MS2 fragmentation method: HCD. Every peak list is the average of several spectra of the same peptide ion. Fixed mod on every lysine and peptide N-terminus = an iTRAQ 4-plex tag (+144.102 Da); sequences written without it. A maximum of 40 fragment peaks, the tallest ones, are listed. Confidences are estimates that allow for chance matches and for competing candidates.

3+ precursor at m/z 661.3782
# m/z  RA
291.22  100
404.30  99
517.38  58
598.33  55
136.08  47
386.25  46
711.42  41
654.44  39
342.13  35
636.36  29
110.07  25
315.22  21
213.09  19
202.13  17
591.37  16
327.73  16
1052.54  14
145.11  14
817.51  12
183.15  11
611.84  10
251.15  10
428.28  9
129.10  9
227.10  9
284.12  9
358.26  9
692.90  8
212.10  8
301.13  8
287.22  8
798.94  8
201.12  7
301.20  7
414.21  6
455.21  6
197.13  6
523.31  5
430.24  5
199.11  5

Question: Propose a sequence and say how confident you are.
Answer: GLAPDLPEDLYHLIK, 99%

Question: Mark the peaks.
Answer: {"y1": 291.22, "y2": 404.30, "y3": 517.38, "y4": 654.44, "y4 2+": 327.73, "y5": 817.51, "y7 2+": 523.31, "y9 2+": 636.36, "y10 2+": 692.90, "y12 2+": 798.94, "b1": 202.13, "b2": 315.22, "b3": 386.25, "b5": 598.33, "b6": 711.42, "b9": 1052.54, "a2": 287.22, "a3": 358.26, "PE-CO internal": 199.11, "PD internal": 213.09, "PE internal": 227.10, "HL internal": 251.15, "APD internal": 284.12, "YH internal": 301.13, "PED internal": 342.13, "LYH internal": 414.21, "DLPE internal": 455.21, "H immonium": 110.07, "Y immonium": 136.08, "cleaved tag": 145.11}

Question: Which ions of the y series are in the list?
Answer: y1, y2, y3, y4, y5, y7, y9, y10 and y12.

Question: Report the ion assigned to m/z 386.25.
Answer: You are looking at b3 at m/z 386.25, which corresponds to the first 3 residues (GLA), charge 1+.